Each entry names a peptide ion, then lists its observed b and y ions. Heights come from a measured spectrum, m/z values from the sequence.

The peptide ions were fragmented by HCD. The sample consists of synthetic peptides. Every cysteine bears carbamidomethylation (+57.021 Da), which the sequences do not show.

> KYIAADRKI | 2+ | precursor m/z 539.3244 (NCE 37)
```
292.166[11] [b2]
405.250[7] [b3]
416.298[21] [y3]
531.325[7] [y4]
602.362[21] [y5]
673.399[90] [y6]
786.483[100] [y7]
818.452[6] [b7]
949.547[69] [y8]
```

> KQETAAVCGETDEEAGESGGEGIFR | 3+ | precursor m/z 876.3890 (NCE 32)
```
175.119[16] [y1]
257.161[4] [b2]
322.187[19] [y2]
386.203[8] [b3]
435.271[4] [y3]
473.227[3] [b9²⁺]
487.251[4] [b4]
492.293[27] [y4]
558.288[11] [b5]
621.336[8] [y5]
629.325[28] [b6]
645.785[3] [b12²⁺]
678.357[17] [y6]
728.394[48] [b7]
735.378[49] [y7]
822.410[85] [y8]
888.424[21] [b8]
945.446[8] [b9]
951.453[24] [y9]
1008.474[100] [y10]
1074.488[19] [b10]
1079.512[61] [y11]
1175.536[8] [b11]
1208.554[25] [y12]
1290.563[7] [b12]
1337.597[10] [y13]
1419.606[4] [b13]
1452.624[4] [y14]
1548.648[5] [b14]
1553.671[6] [y15]
1739.735[3] [y17]
```

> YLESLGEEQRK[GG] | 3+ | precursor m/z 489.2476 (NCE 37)
```
261.156[7] [y1]
277.155[25] [b2]
402.204[8] [y5²⁺]
406.197[4] [b3]
417.257[13] [y2]
430.715[2] [y6²⁺]
487.257[3] [y7²⁺]
493.229[4] [b4]
545.315[36] [y3]
674.358[43] [y4]
803.401[60] [y5]
860.422[100] [y6]
973.506[14] [y7]
1060.538[13] [y8]
1189.581[2] [y9]
```

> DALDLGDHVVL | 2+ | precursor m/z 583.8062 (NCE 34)
```
132.102[29] [y1]
187.071[100] [b2]
231.170[12] [y2]
300.155[31] [b3]
415.182[33] [b4]
419.190[3] [b8²⁺]
467.298[10] [y4]
528.266[3] [b5]
582.325[2] [y5]
639.346[21] [y6]
700.315[1] [b7]
752.430[25] [y7]
837.374[27] [b8]
867.457[42] [y8]
936.442[25] [b9]
980.541[12] [y9]
1035.510[8] [b10]
```

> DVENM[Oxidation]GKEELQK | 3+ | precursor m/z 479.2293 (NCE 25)
```
147.113[3] [y1]
215.103[13] [b2]
388.255[1] [y3]
489.750[3] [y8²⁺]
517.298[1] [y4]
546.771[16] [y9²⁺]
611.293[100] [y10²⁺]
646.341[2] [y5]
660.827[2] [y11²⁺]
831.457[1] [y7]
```

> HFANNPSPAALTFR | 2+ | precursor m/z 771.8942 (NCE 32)
```
175.119[11] [y1]
285.135[100] [b2]
322.187[4] [y2]
356.172[12] [b3]
388.227[2] [y7²⁺]
423.235[7] [y3]
470.215[13] [b4]
480.269[2] [y9²⁺]
536.319[6] [y4]
584.258[25] [b5]
607.356[5] [y5]
678.393[2] [y6]
681.310[2] [b6]
703.365[2] [y13²⁺]
768.342[3] [b7]
775.446[28] [y7]
862.478[12] [y8]
959.531[96] [y9]
1007.469[2] [b10]
1073.574[20] [y10]
1120.553[1] [b11]
1187.617[27] [y11]
1258.654[68] [y12]
1405.722[18] [y13]
```

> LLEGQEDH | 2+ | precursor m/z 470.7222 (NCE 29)
```
156.077[22] [y1]
227.175[36] [b2]
271.104[19] [y2]
400.146[10] [y3]
414.180[7] [y7²⁺]
528.205[2] [y4]
585.226[48] [y5]
714.269[100] [y6]
827.353[36] [y7]
```

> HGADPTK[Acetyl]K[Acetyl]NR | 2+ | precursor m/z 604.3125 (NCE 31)
```
175.119[3] [y1]
195.088[31] [b2]
266.125[13] [b3]
289.162[1] [y2]
381.152[61] [b4]
414.240[8] [y6²⁺]
459.267[2] [y3]
471.754[1] [y7²⁺]
535.783[1] [y9²⁺]
629.373[2] [y4]
730.421[3] [y5]
749.358[2] [b7]
827.473[100] [y6]
942.500[17] [y7]
1013.537[24] [y8]
1070.559[47] [y9]
```

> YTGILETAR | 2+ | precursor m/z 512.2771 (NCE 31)
```
175.119[4] [y1]
246.156[2] [y2]
265.118[18] [b2]
295.169[1] [y5²⁺]
322.140[7] [b3]
347.204[10] [y3]
435.224[2] [b4]
476.246[20] [y4]
589.330[60] [y5]
702.414[9] [y6]
759.436[100] [y7]
860.484[28] [y8]
```